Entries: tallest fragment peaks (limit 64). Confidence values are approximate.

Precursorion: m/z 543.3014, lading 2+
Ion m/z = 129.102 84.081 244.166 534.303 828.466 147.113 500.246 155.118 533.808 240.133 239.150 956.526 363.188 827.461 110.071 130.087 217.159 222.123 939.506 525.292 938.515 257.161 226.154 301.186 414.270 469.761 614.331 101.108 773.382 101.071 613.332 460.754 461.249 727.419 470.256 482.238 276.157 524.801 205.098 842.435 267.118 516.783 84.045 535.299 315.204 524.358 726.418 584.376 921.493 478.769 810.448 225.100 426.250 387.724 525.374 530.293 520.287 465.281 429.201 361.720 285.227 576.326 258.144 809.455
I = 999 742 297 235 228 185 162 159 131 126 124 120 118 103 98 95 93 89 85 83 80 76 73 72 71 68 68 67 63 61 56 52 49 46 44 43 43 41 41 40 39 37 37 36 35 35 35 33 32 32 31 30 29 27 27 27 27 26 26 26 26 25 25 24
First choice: KEKHLSSEK (90%)
Elemental formula: C46H80N14O16; Share of listed intensity explained: 53%; Bond coverage: 4 of 8
Fragment assignments: 147.113 y(1); 276.157 y(2); 363.188 y(3); 828.466 y(7); 258.144 b(2); 810.448 b(7); 939.506 b(8); 470.256 b(8) 2+; 129.102 y(1)-H2O; 130.087 y(1)-NH3; 240.133 b(2)-H2O; 921.493 b(8)-H2O; 461.249 b(8)-H2O 2+; 101.108 a(1); 534.303 precursor-H2O 2+; 84.045 imm E-H2O; 84.081 imm K-NH3; 110.071 imm H
Looks chimeric with: KQTLLHSEK, 2+, precursor 542.31. Ions: 257.161 b(2); 500.246 y(4); 584.376 b(5); 613.332 y(5); 726.418 y(6); 827.461 y(7)

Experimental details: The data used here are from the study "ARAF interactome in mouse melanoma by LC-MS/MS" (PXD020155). Sample species: Mus musculus. Sample details: strain: NRAS-mutated mouse melanoma cells; material: cultured melanoma cells; medium: HAM F-12 with 10% fetal bovine serum; extract: anti-ARAF immunoprecipitation, on-bead tryptic digest. The proteins had been digested by trypsin. Mass spectrometer Q Exactive HF-X, fragmentation HCD.